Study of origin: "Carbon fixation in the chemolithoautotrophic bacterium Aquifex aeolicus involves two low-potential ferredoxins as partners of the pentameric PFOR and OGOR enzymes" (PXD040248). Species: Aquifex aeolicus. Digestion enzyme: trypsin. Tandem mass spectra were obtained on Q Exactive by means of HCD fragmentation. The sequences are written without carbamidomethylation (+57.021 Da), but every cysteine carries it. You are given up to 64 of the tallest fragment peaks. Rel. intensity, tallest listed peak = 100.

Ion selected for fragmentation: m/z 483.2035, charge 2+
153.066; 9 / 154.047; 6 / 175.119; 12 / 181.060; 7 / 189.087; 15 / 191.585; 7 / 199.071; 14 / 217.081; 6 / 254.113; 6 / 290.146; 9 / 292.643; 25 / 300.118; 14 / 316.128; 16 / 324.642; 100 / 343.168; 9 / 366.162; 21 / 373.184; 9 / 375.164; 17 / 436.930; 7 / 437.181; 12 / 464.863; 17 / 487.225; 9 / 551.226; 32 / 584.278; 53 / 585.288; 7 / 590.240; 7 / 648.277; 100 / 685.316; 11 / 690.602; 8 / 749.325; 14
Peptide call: ESTPNM(+15.99)DR (prob. 99%)
Formula: C36H60N12O17S
Precursor error: +0.5 ppm
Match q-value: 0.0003
Protein's organism: Aquifex aeolicus
Neutral mass: 964.392 Da
Peaks accounted for:
mz,ion
175.119,y1+
290.146,y2+
437.181,y3+
551.226,y4+
648.277,y5+
324.642,y5++
749.325,y6+
375.164,y6++
217.081,b2+
373.184,y3-CH4SO+
487.225,y4-CH4SO+
584.278,y5-CH4SO+
292.643,y5-CH4SO++
316.128,y5-NH3++
343.168,y6-CH4SO++
366.162,y6-H2O++
199.071,b2-H2O+
300.118,b3-H2O+
189.087,a2+